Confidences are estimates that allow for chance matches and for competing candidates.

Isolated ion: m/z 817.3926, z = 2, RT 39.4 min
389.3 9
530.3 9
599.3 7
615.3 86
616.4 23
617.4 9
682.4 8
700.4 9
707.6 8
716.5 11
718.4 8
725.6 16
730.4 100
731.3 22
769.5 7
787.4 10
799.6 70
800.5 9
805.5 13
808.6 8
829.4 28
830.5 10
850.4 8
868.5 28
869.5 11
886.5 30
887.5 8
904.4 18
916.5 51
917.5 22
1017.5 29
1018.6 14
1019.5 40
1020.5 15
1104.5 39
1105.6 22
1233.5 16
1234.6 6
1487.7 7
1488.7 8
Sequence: ALSEESTSVDPELEK (very high, 99%)
Molecular formula: C68H112N16O30; Theoretical neutral mass: 1632.7730 Da; Mass error: -1.5 ppm; Share of listed intensity explained: 81%; Bonds covered: 10 of 14; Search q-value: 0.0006; From protein: Cysteine--tRNA ligase (cysS, A0A1M5ZLV3); Residues: 414-428; Precursor neutral mass: 1632.771 Da; Residues whose order the peaks leave open: A1-L2, S3-E4, P11-E12, L13-E14
Annotated peaks:
389.3 9 y3
530.3 9 b5
599.3 7 b6-H2O
615.3 86 y5
616.4 23 y5 M+1
617.4 9 n/a
682.4 8 n/a
700.4 9 b7-H2O
707.6 8 n/a
716.5 11 y13-H2O++
718.4 8 b7
725.6 16 y13++
730.4 100 y6
731.3 22 y6 M+1
769.5 7 n/a
787.4 10 b8-H2O
799.6 70 n/a
800.5 9 n/a
805.5 13 b8
808.6 8 parent-H2O++
829.4 28 y7
830.5 10 y7 M+1
850.4 8 n/a
868.5 28 n/a
869.5 11 n/a
886.5 30 b9-H2O
887.5 8 b9-H2O M+1
904.4 18 b9
916.5 51 y8
917.5 22 y8 M+1
1017.5 29 y9
1018.6 14 y9 M+1
1019.5 40 b10
1020.5 15 b10 M+1
1104.5 39 y10
1105.6 22 y10 M+1
1233.5 16 y11
1234.6 6 y11 M+1
1487.7 7 b14
1488.7 8 n/a

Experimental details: Recorded for this sample: medium: YCFA medium. Enzymatic digestion was performed using trypsin. Fragmentation was carried out by CID. Fragment tolerance: 0.5 m/z.